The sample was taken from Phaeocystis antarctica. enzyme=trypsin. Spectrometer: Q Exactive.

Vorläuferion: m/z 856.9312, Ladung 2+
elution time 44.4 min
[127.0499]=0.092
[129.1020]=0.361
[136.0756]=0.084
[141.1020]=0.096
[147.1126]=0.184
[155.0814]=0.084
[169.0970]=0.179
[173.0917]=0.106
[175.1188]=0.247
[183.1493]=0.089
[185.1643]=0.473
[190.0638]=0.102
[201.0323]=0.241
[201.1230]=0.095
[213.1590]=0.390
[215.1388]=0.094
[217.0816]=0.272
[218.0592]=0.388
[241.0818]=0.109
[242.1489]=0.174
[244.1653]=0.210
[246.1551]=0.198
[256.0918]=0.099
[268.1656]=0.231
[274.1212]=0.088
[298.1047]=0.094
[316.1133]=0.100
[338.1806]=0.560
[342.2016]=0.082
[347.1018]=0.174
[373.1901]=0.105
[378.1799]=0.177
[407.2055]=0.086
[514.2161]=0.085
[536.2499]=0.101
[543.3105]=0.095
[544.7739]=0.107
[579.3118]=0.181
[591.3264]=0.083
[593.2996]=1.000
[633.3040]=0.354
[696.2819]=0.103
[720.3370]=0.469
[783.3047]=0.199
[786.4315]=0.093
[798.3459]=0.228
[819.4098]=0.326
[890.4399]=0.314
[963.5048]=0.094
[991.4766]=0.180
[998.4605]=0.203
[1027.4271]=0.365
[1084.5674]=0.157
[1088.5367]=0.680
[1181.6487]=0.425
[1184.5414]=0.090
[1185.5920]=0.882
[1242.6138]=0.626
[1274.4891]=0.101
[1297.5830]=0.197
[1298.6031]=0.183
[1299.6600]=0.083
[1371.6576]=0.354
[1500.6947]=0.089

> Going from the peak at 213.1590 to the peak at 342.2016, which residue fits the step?
A residue mass of 129.0426, that of glutamate (E), matches the observed gap of 129.0426.

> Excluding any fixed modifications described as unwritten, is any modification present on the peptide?
No, none to report.

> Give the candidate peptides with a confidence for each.
IVEEGPPTAVSPETMR - 99%

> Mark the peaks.
internal GP (155.08) | internal TA (173.09) | y1 (175.12) | a2 (185.16) | b2 (213.16) | internal EEG-H2O (298.10) | internal EEG (316.11) | b3 (342.20) | y3 (407.21) | y4 (536.25) | y10(2+) (544.77) | y11(2+) (593.30) | y5 (633.30) | y6 (720.34) | y7 (819.41) | y8 (890.44) | y10 (1088.54) | y11 (1185.59) | y12 (1242.61) | y13 (1371.66) | y14 (1500.69)

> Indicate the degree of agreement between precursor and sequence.
Error in ppm: +1.6 (calculated m/z 856.9298).